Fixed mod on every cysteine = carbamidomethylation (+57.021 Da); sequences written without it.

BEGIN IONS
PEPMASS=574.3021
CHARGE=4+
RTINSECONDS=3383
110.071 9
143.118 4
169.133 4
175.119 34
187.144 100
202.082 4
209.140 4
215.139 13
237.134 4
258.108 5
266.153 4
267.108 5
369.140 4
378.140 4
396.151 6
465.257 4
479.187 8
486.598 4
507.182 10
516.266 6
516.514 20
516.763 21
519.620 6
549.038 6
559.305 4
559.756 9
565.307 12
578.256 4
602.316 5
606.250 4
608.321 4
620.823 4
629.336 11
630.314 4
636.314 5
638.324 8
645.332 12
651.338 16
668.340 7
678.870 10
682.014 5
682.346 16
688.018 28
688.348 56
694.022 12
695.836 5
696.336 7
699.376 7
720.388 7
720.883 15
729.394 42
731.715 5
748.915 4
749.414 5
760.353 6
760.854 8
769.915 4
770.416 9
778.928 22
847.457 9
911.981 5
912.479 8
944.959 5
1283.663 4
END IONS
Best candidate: TLQEEHVTVAQLREEAERR, 98%
Mods: none
Molecular formula: C95H160N32O34
Calculated monoisotopic mass: 2293.1775 Da
Backbone bonds with an ion: 11 of 18
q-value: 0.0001
Taxon: Mus musculus
Residues whose order the peaks leave open: A10-E15, A16-R18
Matched peaks: Imm-H 110.071, y1 175.119, a2 187.144, internal HV-CO 209.140, b2 215.139, internal HV 237.134, internal QE 258.108, y4 2+ 266.153, internal EH 267.108, internal EEH-H2O 378.140, internal EEH 396.151, y12 3+ 486.598, y13 3+ 519.620, y18 4+ 549.038, y14 3+ 565.307, y15 3+ 608.321, y10-NH3 2+ 620.823, y10 2+ 629.336, y16 3+ 651.338, y11 2+ 678.870, y17 3+ 694.022, y12-H2O 2+ 720.388, y12-NH3 2+ 720.883, y12 2+ 729.394, y18 3+ 731.715, y13-NH3 2+ 770.416, y13 2+ 778.928, y14 2+ 847.457, y15 2+ 911.981, y15 2+ M+1 912.479

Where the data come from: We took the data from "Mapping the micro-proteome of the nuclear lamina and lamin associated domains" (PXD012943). The sample was prepared from Mus musculus. Nuclei isolated, lysed in urea, trypsin digested, biotinylated peptides enriched with anti-biotin antibody (BioSITe), C18 desalted; nanoLC-MS/MS on Orbitrap Fusion Lumos, 95 min gradient, HCD. The enzyme used for digestion was trypsin. Ions fragmented via HCD.